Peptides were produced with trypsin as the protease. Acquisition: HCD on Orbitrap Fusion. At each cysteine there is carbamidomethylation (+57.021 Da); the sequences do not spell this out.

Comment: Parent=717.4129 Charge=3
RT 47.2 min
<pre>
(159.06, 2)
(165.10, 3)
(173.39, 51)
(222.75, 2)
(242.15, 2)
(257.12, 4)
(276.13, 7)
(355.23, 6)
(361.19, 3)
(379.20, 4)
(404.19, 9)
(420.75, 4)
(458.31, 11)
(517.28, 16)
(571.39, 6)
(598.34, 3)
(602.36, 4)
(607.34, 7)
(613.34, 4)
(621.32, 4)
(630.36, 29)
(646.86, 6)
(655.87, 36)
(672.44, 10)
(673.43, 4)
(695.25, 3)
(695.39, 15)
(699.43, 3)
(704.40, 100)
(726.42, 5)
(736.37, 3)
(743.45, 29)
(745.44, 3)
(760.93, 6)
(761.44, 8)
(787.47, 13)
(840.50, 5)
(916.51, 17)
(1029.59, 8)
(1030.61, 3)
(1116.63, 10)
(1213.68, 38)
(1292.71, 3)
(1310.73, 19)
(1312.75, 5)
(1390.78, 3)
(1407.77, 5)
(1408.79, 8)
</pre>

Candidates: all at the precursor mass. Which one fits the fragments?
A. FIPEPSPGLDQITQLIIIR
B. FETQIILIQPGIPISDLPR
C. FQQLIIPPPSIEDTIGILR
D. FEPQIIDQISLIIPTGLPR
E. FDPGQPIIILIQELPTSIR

The answer is C. How many b and y ions match? 0 for A, 0 for B, 20 for C, 0 for D and 0 for E.

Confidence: 99%
Explained peaks: internal QL (242.15) | internal QQ (257.12) | b2 (276.13) | internal QLI (355.23) | internal PPPS (379.20) | b3 (404.19) | y4 (458.31) | b4 (517.28) | y5 (571.39) | y11-18^2+ (598.34) | a5 (602.36) | y11^2+ (607.34) | internal PPPSIE (621.32) | b5 (630.36) | y12-18^2+ (646.86) | y12^2+ (655.87) | y6 (672.44) | y13-18^2+ (695.39) | y13^2+ (704.40) | b6-17 (726.42) | b6 (743.45) | y14^2+ (760.93) | y14^2+ 13C (761.44) | y7 (787.47) | b7 (840.50) | y8 (916.51) | y9 (1029.59) | y10 (1116.63) | y11 (1213.68) | y12 (1310.73) | y13 (1407.77) | y13 13C (1408.79)